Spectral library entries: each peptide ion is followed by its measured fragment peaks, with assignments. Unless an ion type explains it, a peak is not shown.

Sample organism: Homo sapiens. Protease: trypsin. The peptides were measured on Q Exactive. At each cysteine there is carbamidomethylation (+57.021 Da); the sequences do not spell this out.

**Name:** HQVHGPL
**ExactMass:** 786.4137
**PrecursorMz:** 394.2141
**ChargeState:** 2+
Mass       I          Annotation
================================
229.154    100        y(2)
248.115    3          b(2)-18
249.097    8          b(2)-17
266.121    39         b(2)
286.174    29         y(3)
347.182    28         b(3)-18
365.188    38         b(3)
423.231    23         y(4)
474.254    13         a(4)
502.249    52         b(4)
531.276    49         a(5)
559.270    84         b(5)
650.361    19         y(6)
656.329    20         b(6)
787.422    83         precursor
//
Chance of being right: 98%

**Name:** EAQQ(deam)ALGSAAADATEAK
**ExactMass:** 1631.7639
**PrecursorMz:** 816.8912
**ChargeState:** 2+
Mass       I          Annotation
================================
143.081    2          internal AA
147.113    2          y(1)
183.076    2          b(2)-18
187.071    3          internal AD
200.103    3          internal AQ
201.087    6          b(2)
218.149    2          y(2)
242.149    3          internal ALG
258.108    11         internal QQ(deam)
311.136    17         b(3)-18
329.146    20         b(3)
440.178    8          b(4)-18
448.240    5          y(4)
511.212    10         b(5)-18
519.276    12         y(5)
529.227    13         b(5)
634.304    4          y(6)
642.310    2          b(6)
699.333    2          b(7)
705.333    4          y(7)
752.370    5          y(16)^2
776.379    17         y(8)
847.407    16         y(9)
934.443    19         y(10)
991.467    100        y(11)
1104.553   23         y(12)
1175.588   20         y(13)
1304.638   6          y(14)
//
Chance of being right: 99%

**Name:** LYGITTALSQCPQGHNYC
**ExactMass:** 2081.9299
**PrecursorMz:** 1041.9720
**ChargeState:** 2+
Mass       I          Annotation
================================
143.117    3          internal GI-28
171.113    4          internal GI
215.139    7          internal IT
226.118    4          internal PQ
249.159    18         a(2)
277.154    17         b(2)
334.175    48         b(3)
534.240    4          internal PQGHN
593.209    9          y(4)
650.230    11         y(5)
702.383    8          b(7)-18
720.399    4          b(7)
768.321    4          y(13)^2
814.401    9          b(15)^2
875.345    100        y(7)
1035.374   24         y(8)
1163.442   6          y(9)
1250.465   76         y(10)
1363.557   30         y(11)
1434.577   17         y(12)
1535.647   23         y(13)
1636.673   20         y(14)
//
Chance of being right: 99%